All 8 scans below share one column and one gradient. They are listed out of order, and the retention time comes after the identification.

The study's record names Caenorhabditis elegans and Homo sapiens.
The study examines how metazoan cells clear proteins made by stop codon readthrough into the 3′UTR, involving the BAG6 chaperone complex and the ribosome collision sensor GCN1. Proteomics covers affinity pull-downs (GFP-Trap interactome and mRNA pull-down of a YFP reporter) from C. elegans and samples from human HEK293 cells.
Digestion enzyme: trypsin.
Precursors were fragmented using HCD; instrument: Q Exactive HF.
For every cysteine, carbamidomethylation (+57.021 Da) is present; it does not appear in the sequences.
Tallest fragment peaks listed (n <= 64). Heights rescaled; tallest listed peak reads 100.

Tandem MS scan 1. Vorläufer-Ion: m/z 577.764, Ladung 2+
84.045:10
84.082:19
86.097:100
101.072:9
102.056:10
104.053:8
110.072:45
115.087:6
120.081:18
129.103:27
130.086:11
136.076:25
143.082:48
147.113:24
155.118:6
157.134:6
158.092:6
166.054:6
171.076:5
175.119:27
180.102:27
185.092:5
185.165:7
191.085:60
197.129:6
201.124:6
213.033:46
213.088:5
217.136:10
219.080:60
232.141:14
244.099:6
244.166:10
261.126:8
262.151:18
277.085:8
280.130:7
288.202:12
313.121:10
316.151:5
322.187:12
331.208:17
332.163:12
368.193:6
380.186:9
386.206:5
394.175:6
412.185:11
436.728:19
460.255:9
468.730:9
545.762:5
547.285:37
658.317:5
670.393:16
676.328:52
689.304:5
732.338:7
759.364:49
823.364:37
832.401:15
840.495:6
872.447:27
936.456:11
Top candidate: SMIM(ox)ESEVGR (very strong)
Peak labels:
84.045 → imm. E-H2O
86.097 → imm. L/I
102.056 → imm. E
104.053 → imm. M
158.092 → y1-NH3+
175.119 → y1+
191.085 → a2+
219.080 → b2+
232.141 → y2+
261.126 → internal IM(ox)
277.085 → internal M(ox)E
316.151 → internal SEV
331.208 → y3+
332.163 → b3+
380.186 → y7-CH4SO++
412.185 → y7++
436.728 → y8-CH4SO++
460.255 → y4+
468.730 → y8++
545.762 → precursor-CH4SO++
547.285 → y5+
658.317 → y6-H2O+
676.328 → y6+
759.364 → y7-CH4SO+
823.364 → y7+
872.447 → y8-CH4SO+
936.456 → y8+
Recorded at 48.4 min

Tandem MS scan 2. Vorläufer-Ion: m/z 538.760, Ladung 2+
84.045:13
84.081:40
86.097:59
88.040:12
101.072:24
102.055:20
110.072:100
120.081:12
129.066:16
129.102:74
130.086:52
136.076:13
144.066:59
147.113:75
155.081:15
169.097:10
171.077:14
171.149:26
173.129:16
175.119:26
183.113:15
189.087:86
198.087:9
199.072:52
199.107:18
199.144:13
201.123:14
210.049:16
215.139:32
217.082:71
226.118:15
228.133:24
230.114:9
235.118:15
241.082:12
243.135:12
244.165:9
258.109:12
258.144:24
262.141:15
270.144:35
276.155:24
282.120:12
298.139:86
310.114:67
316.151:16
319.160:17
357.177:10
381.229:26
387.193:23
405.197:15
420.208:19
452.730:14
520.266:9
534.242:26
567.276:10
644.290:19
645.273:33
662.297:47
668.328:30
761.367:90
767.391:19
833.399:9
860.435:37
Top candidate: DTVVQEEEK (very strong)
Peak labels:
84.045 → imm. E-H2O
84.081 → imm. K-NH3
88.040 → a1+
101.072 → imm. Q
102.055 → imm. E
129.102 → y1-H2O+
130.086 → y1-NH3+
147.113 → y1+
171.149 → internal VV-CO
173.129 → internal TV-CO
183.113 → internal TV-H2O
189.087 → a2+
199.072 → b2-H2O+
199.144 → internal VV
201.123 → internal TV
217.082 → b2+
228.133 → internal VQ
230.114 → internal QE-CO
258.109 → internal QE
258.144 → y2-H2O+
276.155 → y2+
298.139 → b3-H2O+
316.151 → b3+
357.177 → internal VQE
387.193 → y3-H2O+
405.197 → y3+
534.242 → y4+
644.290 → y5-H2O+
645.273 → y5-NH3+
662.297 → y5+
761.367 → y6+
860.435 → y7+
Recorded at 25.6 min

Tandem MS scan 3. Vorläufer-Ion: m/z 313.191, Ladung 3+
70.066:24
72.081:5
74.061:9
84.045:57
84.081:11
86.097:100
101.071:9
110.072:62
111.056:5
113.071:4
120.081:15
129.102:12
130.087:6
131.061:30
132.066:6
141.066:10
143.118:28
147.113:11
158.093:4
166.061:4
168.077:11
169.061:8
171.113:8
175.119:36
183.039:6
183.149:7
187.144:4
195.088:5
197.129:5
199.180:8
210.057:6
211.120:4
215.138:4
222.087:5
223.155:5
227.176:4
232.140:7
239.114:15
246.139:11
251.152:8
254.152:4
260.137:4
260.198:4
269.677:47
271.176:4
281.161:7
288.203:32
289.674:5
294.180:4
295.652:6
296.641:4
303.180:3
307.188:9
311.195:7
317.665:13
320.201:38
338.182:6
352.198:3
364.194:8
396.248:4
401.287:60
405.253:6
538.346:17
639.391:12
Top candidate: QGLTHLIR (very strong)
Peak labels:
74.061 → imm. T
84.045 → imm. Q-NH3
86.097 → imm. L/I
101.071 → a1+
110.072 → imm. H
143.118 → internal GL-CO
158.093 → a2+
168.077 → b2-H2O+
169.061 → b2-NH3+
171.113 → internal GL
175.119 → y1+
187.144 → internal LT-CO
197.129 → internal LT-H2O
199.180 → internal LI-CO
211.120 → internal TH-CO
215.138 → internal LT
223.155 → internal HL-CO
227.176 → internal LI
239.114 → internal TH
251.152 → internal HL
260.137 → b5-H2O++
269.677 → y4++
271.176 → a3+
281.161 → b3-H2O+
288.203 → y2+
307.188 → precursor-H2O+++
311.195 → y5-H2O++
320.201 → y5++
352.198 → internal LTH
396.248 → y7-H2O++
401.287 → y3+
405.253 → y7++
538.346 → y4+
639.391 → y5+
Recorded at 49.7 min

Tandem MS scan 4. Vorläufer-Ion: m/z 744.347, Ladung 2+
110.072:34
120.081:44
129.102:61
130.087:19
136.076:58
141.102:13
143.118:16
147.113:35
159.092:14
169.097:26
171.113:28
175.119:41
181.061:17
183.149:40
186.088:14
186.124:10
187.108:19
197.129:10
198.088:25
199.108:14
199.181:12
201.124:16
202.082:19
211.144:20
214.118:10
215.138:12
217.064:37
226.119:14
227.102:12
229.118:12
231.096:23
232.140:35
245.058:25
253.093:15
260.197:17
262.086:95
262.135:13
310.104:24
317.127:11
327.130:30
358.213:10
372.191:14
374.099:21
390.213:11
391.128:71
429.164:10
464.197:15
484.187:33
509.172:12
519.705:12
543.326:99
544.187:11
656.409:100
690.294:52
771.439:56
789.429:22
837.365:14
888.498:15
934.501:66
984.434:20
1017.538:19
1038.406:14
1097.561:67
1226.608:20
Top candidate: M(ox)NEYYDLPTIGR (very strong)
Peak labels:
136.076 → imm. Y
143.118 → internal IG-CO
171.113 → internal IG
175.119 → y1+
183.149 → internal LP-CO
197.129 → internal TI-H2O
198.088 → b2-CH4SO+
199.108 → internal PT
201.124 → internal DL-CO
211.144 → internal LP
215.138 → internal TI
229.118 → internal DL
232.140 → y2+
245.058 → b2-NH3+
262.086 → b2+
327.130 → b3-CH4SO+
374.099 → b3-NH3+
391.128 → b3+
543.326 → y5+
656.409 → y6+
771.439 → y7+
934.501 → y8+
1097.561 → y9+
1226.608 → y10+
Recorded at 106.8 min

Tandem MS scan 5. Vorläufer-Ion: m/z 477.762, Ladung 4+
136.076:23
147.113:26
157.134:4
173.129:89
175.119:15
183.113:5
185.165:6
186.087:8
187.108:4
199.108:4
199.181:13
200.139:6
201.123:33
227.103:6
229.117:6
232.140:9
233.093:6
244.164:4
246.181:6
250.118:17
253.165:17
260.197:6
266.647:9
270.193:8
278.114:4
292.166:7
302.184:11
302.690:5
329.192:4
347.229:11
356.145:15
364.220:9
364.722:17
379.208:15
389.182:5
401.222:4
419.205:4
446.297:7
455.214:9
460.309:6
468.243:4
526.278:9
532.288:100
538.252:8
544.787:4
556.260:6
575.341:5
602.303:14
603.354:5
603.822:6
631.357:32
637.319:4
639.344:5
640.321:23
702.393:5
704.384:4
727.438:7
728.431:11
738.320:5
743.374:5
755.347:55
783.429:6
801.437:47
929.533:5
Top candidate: LRFDVANYKPEEVTVK (very strong)
Peak labels:
136.076 → imm. Y
147.113 → y1+
246.181 → y2+
253.165 → b2-NH3+
266.647 → b4++
270.193 → b2+
347.229 → y3+
356.145 → internal PEE
401.222 → y7++
419.205 → internal RFD
446.297 → y4+
455.214 → internal PEEV
532.288 → b4+
556.260 → internal PEEVT
575.341 → y5+
603.822 → y10++
631.357 → b5+
639.344 → y11++
702.393 → b6+
704.384 → y6+
783.429 → y7-H2O+
801.437 → y7+
929.533 → y8+
Recorded at 98.7 min

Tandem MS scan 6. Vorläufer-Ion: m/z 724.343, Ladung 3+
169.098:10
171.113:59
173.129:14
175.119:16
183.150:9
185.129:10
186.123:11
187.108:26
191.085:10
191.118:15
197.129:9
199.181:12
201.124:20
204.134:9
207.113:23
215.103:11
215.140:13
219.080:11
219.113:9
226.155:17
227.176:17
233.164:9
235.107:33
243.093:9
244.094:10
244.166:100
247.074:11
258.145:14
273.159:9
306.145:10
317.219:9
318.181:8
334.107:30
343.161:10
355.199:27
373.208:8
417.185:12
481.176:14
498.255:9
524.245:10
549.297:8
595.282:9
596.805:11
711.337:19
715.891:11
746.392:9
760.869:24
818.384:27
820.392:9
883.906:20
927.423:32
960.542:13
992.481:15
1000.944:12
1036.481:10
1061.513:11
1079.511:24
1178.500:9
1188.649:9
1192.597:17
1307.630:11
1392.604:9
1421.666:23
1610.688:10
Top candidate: VAFSMDVNDLSSFRNDEPK (very strong)
Peak labels:
171.113 → b2+
173.129 → internal LS-CO
187.108 → y3++
191.085 → internal SM-CO
191.118 → internal AF-CO
201.124 → internal LS
207.113 → internal FS-CO
215.103 → internal DV
219.080 → internal SM
219.113 → internal AF
226.155 → y2-H2O+
235.107 → internal FS
244.166 → y2+
247.074 → internal MD
306.145 → internal AFS
318.181 → b3+
334.107 → internal SMD
343.161 → internal NDL
355.199 → y3-H2O+
373.208 → y3+
481.176 → internal FSMD
596.805 → y10++
711.337 → y12++
760.869 → y13++
818.384 → y14++
883.906 → y15++
927.423 → y16++
992.481 → y8+
1036.481 → y18++
1061.513 → y9-H2O+
1079.511 → y9+
1192.597 → y10+
1307.630 → y11+
1421.666 → y12+
Recorded at 129.6 min

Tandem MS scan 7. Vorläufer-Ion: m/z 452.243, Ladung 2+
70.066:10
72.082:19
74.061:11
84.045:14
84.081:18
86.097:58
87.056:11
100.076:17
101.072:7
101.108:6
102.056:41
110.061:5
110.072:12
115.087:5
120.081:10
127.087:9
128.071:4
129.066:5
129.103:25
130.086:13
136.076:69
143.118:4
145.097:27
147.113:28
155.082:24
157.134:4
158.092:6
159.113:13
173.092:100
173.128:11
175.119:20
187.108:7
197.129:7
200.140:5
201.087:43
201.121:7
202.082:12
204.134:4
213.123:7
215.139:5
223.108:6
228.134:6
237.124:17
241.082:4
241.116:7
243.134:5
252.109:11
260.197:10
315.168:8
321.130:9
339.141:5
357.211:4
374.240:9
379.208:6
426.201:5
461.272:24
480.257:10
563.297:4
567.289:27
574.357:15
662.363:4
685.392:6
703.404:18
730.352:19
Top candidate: AEELSNLK (very strong)
Peak labels:
84.045 → imm. E-H2O
84.081 → imm. K-NH3
86.097 → imm. L/I
87.056 → imm. N
101.108 → imm. K
102.056 → imm. E
129.103 → y1-H2O+
130.086 → y1-NH3+
147.113 → y1+
173.092 → a2+
201.087 → b2+
260.197 → y2+
315.168 → internal LSN
357.211 → y3-NH3+
374.240 → y3+
461.272 → y4+
574.357 → y5+
685.392 → y6-H2O+
703.404 → y6+
Recorded at 38.1 min

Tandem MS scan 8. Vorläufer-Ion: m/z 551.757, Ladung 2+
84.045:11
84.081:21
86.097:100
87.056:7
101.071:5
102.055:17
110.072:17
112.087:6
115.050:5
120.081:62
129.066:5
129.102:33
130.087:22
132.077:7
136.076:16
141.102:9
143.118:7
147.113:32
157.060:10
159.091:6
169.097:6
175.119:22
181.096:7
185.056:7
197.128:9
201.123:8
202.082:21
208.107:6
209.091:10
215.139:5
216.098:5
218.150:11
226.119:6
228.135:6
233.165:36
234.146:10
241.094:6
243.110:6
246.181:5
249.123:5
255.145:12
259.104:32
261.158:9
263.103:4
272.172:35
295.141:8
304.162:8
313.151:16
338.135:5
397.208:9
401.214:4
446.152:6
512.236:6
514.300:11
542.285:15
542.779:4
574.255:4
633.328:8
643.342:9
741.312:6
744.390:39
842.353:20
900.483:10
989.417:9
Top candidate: IFTNDDYSK (very strong)
Peak labels:
84.081 → imm. K-NH3
86.097 → imm. L/I
87.056 → imm. N
120.081 → imm. F
129.102 → y1-H2O+
130.087 → y1-NH3+
136.076 → imm. Y
147.113 → y1+
233.165 → a2+
234.146 → y2+
261.158 → b2+
397.208 → y3+
446.152 → internal TNDD
512.236 → y4+
574.255 → b5-NH3+
741.312 → y6+
842.353 → y7+
989.417 → y8+
Recorded at 45.4 min